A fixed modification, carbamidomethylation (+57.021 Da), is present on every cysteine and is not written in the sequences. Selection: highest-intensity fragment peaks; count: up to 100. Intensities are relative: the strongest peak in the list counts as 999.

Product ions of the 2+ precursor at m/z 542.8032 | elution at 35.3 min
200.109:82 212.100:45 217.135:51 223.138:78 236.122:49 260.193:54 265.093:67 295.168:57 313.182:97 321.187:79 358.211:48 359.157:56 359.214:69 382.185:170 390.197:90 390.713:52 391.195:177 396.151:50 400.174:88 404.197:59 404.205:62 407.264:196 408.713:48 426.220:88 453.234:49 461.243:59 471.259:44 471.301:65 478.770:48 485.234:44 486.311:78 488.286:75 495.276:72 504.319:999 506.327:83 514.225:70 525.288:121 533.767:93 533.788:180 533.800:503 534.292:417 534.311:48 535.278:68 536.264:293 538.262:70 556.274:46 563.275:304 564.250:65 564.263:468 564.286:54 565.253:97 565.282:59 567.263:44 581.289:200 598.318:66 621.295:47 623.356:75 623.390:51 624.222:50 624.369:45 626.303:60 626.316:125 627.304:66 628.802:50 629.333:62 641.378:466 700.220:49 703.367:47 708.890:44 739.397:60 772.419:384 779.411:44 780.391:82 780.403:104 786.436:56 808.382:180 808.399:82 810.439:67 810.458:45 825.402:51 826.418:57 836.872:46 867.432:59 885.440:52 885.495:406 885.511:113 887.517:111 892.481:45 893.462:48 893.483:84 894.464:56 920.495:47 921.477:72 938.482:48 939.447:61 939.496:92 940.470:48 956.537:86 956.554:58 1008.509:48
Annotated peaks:
ion	m/z
y2	260.19
y3	407.26
y4	504.32
y5	641.38
y5++	321.19
y6	772.42
y7	885.50
y8	956.54
y8++	478.77
b3	313.18
b5	581.29
b7	825.40
b8	938.48
y8-NH3	939.50
b4-H2O	426.22
b5-H2O	563.28
b5-NH3	564.26
b7-NH3	808.38
b7-H2O++	404.21
b8-H2O	920.50
b8-NH3	921.48
b8-NH3++	461.24
precursor-H2O++	533.80
precursor-NH3++	534.29
int(PFI)	358.21
int(HPF)	382.19
First choice: QALMHPFIK, 0.99
PTMs: none
Formula: C51H81N13O11S
Error: +1.8 ppm
Intensity explained: 52%
Cleavages seen: 8 of 8
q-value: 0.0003
Species: Candidatus Lokiarchaeum

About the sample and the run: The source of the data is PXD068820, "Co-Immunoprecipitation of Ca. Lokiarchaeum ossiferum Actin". The biological source of the sample is Candidatus Lokiarchaeum ossiferum. Experimental condition: material: formaldehyde-crosslinked cell lysate; treatment: anti-Lokiactin antibody pull-down; extract: immunoprecipitation, on-bead digest. Digested with trypsin. These spectra were measured on timsTOF HT.